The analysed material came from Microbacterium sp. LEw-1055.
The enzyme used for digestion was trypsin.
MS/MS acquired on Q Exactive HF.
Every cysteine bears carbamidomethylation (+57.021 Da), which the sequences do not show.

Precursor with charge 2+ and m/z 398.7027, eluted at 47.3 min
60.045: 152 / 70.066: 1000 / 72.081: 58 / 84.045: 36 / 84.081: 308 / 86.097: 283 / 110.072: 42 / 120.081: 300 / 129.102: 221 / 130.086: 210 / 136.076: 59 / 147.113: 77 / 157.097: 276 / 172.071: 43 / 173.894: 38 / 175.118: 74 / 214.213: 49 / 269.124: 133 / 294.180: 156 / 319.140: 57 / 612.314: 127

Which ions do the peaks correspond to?
60.045 a1, 70.066 P immonium, 84.081 K-17 immonium, 120.081 F immonium, 129.102 y1-18, 130.086 y1-17, 147.113 y1, 157.097 a2, 172.071 internal GN, 269.124 internal PGN, 294.180 y2, 319.140 internal GNF, 612.314 y5

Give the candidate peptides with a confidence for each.
SPGNFFK
Match confidence: 0.95
Competing matches: none

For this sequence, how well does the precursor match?
The theoretical m/z is 398.7030, which gives an error of -0.9 ppm.

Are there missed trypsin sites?
None were missed.

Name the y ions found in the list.
y1, y2 and y5.

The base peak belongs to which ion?
m/z 70.066 is due to P immonium, that is, the immonium ion of proline.